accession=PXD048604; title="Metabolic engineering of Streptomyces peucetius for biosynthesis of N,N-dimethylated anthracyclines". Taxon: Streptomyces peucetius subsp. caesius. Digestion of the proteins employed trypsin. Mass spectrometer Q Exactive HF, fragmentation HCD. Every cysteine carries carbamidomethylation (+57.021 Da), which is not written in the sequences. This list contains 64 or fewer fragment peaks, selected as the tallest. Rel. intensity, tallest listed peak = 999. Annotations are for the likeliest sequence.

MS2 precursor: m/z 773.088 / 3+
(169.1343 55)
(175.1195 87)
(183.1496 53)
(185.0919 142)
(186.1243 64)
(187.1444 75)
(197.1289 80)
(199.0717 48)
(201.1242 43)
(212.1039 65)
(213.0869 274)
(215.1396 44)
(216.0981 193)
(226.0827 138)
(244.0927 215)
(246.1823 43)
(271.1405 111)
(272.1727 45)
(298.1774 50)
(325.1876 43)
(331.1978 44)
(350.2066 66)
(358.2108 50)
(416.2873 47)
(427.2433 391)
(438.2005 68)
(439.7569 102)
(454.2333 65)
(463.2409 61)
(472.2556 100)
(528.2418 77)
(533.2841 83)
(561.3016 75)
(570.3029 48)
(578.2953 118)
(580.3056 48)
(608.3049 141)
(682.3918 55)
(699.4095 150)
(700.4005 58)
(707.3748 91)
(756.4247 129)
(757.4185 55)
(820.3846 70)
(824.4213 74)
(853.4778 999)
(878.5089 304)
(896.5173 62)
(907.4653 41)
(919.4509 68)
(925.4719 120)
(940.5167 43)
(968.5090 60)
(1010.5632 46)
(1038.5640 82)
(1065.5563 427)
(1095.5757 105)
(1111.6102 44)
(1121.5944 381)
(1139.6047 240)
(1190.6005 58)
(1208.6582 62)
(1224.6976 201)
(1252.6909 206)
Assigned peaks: 246.1823 [y(2)], 416.2873 [y(4)], 699.4095 [y(7)], 350.2066 [y(7)++], 756.4247 [y(8)], 853.4778 [y(9)], 427.2433 [y(9)++], 968.5090 [y(10)], 1065.5563 [y(11)], 533.2841 [y(11)++], 244.0927 [b(2)], 824.4213 [b(7)], 925.4719 [b(8)], 463.2409 [b(8)++], 1038.5640 [b(9)], 1139.6047 [b(10)], 570.3029 [b(10)++], 1252.6909 [b(11)], 226.0827 [b(2)-H2O], 907.4653 [b(8)-H2O], 454.2333 [b(8)-H2O++], 1121.5944 [b(10)-H2O], 561.3016 [b(10)-H2O++], 216.0981 [a(2)], 1010.5632 [a(9)], 1111.6102 [a(10)], 1224.6976 [a(11)], 169.1343 [PV-CO internal], 185.0919 [PD-CO internal], 187.1444 [TI-CO internal], 197.1289 [PV internal], 212.1039 [GPG internal], 213.0869 [PD internal], 215.1396 [TI internal], 438.2005 [PGPGE internal], 682.3918 [PVRVET internal]
Top candidate: NEPVRVETITIPDPGPGEAVVK
Est. probability: 99%
Elemental formula: C102H169N27O34
Calculated monoisotopic mass: 2316.2325 Da
Explained intensity: 71%
Source protein: S-(Hydroxymethyl)mycothiol dehydrogenase (OGH68_07095, A0ABY6I2P6)
Location: 14-35
Precursor neutral mass: 2316.242 Da
Order not shown by the fragments: N1-E2, P3-E7, P16-E18, A19-V20, V21-K22